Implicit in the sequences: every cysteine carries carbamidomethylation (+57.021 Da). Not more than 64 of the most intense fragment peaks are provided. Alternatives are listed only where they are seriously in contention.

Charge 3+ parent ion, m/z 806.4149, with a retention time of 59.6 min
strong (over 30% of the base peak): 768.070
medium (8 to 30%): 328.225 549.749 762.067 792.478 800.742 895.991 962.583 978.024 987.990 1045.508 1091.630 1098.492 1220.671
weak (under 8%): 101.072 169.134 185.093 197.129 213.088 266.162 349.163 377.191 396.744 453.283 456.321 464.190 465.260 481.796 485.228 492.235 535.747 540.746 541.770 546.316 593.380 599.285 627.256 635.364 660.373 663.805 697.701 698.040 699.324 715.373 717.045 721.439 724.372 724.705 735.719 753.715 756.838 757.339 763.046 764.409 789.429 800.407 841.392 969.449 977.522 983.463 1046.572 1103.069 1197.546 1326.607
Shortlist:
  DPGGHYTLQEVEEGLAQHKPVL - 99%
PTMs: none | Chemical formula: C107H165N29O35 | Calculated mass: 2416.2023 Da | Mass error: +8.5 ppm | Bond coverage: 16 of 21 | Species: Homo sapiens | Neutral mass: 2416.223 Da
Peak assignments: y21^3 = 768.070, b10^2 = 549.749, b10 = 1098.492, y3 = 328.225, parent-NH3^3 = 800.742, y9 = 962.583, y17^2 M+1 = 978.024, y11 = 1220.671, y7 = 792.478, b19^2 = 1045.508, y10 = 1091.630, y16^2 = 895.991, y20^3 = 735.719, y4 = 456.321, y10^2 = 546.316, b9^2 = 485.228, y5 = 593.380, b9 = 969.449, internal PV = 197.129, y17^2 = 977.522, y12^2 = 660.373, y9^2 = 481.796, b14^2 M+1 = 757.339, b11^2 = 599.285, b14^2 = 756.838, b8 = 841.392, internal HK = 266.162, internal PV-CO = 169.134, y6 = 721.439, a2 = 185.093, parent-H2O^3 = 800.407, y8^2 = 453.283, internal AQHK = 465.260, b2 = 213.088, imm(Q) = 101.072, y7^2 = 396.744, b12^2 = 663.805, y20^2 = 1103.069, b10-H2O^2 = 540.746, b6 = 627.256, internal PGGH = 349.163, b5 = 464.190, b12 = 1326.607

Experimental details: The biological source of the sample is Homo sapiens. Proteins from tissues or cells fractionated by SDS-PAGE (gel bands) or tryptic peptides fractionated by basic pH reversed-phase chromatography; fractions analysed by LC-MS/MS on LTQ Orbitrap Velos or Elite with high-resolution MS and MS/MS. The sample: clinical group: histologically normal; time: adult; material: liver; extract: basic reversed-phase peptide fractionation; method: basic reversed-phase fractionation, LTQ Orbitrap Velos; fraction: 03. The data were collected using HCD fragmentation.